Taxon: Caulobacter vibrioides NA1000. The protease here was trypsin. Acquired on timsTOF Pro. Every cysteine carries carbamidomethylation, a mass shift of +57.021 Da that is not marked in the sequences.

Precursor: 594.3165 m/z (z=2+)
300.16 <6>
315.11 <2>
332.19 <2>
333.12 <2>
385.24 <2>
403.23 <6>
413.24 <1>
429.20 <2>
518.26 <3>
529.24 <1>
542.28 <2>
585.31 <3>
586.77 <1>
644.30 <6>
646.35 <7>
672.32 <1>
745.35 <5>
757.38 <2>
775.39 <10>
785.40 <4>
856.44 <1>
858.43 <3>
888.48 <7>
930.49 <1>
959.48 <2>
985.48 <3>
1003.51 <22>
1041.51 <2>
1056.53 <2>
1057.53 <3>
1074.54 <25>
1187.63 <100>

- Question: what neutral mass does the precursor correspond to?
  From (m/z − 1.00728) × 2 we get 1186.618 Da.

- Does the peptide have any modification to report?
  No reportable modification.

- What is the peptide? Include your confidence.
  IADLEKDAGQK
Confidence in the match: 0.99
Alternatives: n/a

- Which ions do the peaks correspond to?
  300.16 = b3, 332.19 = y3, 385.24 = a4, 403.23 = y4, 413.24 = b4, 429.20 = ADLE internal, 518.26 = y5, 542.28 = b5, 585.31 = precursor-H2O++, 646.35 = y6, 757.38 = y7-H2O, 775.39 = y7, 785.40 = b7, 856.44 = b8, 888.48 = y8, 1003.51 = y9, 1041.51 = b10, 1056.53 = y10-H2O, 1074.54 = y10, 1187.63 = precursor

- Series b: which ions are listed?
  b3, b4, b5, b7, b8 and b10.

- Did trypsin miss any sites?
  No cut occurred after K6, so the count is 1.

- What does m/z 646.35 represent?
  Ion y6 is the peak at m/z 646.35: the last 6 residues (KDAGQK), charge 1+.